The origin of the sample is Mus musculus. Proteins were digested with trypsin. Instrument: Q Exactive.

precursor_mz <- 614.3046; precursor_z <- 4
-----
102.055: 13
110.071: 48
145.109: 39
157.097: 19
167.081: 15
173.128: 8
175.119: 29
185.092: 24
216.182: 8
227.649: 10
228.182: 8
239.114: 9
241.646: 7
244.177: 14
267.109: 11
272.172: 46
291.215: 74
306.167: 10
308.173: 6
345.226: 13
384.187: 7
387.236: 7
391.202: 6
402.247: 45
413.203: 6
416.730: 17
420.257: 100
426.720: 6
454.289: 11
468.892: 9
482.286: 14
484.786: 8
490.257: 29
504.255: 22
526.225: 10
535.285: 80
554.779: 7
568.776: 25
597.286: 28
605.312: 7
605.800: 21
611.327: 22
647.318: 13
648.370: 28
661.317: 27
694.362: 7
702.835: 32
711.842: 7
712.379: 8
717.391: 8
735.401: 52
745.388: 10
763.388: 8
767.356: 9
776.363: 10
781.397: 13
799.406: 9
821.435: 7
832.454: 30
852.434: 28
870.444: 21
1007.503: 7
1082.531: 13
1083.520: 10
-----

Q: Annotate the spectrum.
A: y1 = 291.215 | y2 = 420.257 | y3 = 535.285 | y4 = 648.370 | y5 = 735.401 | y6 = 832.454 | y6(2+) = 416.730 | b1 = 244.177 | b2 = 345.226 | b3 = 482.286 | b3(2+) = 241.646 | b4 = 611.327 | b4(2+) = 306.167 | b5 = 712.379 | b6 = 799.406 | b7 = 870.444 | b8 = 1007.503 | b8(2+) = 504.255 | b9(2+) = 568.776 | b10(2+) = 597.286 | b11(2+) = 661.317 | b12(2+) = 711.842 | b13(2+) = 776.363 | y2-18 = 402.247 | y5-18 = 717.391 | b5-18 = 694.362 | b6-18 = 781.397 | b6-18(2+) = 391.202 | b7-18 = 852.434 | b7-18(2+) = 426.720 | b12-18(2+) = 702.835 | b13-18(2+) = 767.356 | a1 = 216.182 | a3 = 454.289 | internal-PS-28 = 157.097 | internal-PS-18 = 167.081 | internal-PS = 185.092 | internal-TH = 239.114 | internal-HE = 267.109 | internal-PSID = 413.203 | imm E = 102.055 | imm H = 110.071 | tag ion = 145.109

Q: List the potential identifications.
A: [iTRAQ4plex]-VTHETSAHEGQTEAPSIDEK[iTRAQ4plex] [confident, 99%]

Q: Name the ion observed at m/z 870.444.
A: It is b7 at m/z 870.444: the first 7 residues (VTHETSA), charge 1+.